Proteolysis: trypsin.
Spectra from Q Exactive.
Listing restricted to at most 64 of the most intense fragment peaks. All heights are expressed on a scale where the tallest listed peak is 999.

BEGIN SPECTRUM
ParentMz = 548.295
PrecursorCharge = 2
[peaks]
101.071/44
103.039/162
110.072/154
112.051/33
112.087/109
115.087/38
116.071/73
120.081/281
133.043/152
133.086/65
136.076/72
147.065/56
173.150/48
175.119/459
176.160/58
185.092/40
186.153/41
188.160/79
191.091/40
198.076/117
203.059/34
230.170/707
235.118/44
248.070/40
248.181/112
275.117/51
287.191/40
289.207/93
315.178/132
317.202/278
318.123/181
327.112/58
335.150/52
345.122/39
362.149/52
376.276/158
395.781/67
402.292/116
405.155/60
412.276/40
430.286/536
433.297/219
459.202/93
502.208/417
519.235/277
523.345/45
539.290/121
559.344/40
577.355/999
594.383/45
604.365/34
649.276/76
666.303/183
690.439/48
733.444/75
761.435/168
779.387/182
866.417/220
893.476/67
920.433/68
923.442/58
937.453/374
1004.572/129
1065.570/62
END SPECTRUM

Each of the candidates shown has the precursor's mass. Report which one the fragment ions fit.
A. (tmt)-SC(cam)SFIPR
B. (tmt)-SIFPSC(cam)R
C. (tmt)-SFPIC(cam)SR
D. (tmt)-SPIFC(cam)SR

Best fit: B

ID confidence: firm, 99%
Fragment ions: 112.087 (immonium R-NH3); 120.081 (immonium F); 133.043 (immonium C(cam)); 175.119 (y1); 185.092 (int(PS)); 230.170 (tag ion); 248.070 (int(SC(cam))); 289.207 (a1); 317.202 (b1); 318.123 (y2-NH3); 327.112 (int(PSC(cam)-H2O)); 335.150 (y2); 345.122 (int(PSC(cam))); 402.292 (a2); 405.155 (y3-NH3); 412.276 (b2-H2O); 430.286 (b2); 502.208 (y4-NH3); 519.235 (y4); 539.290 (p-H2O²⁺); 559.344 (b3-H2O); 577.355 (b3); 649.276 (y5-NH3); 666.303 (y5); 733.444 (a5); 761.435 (b5); 779.387 (y6)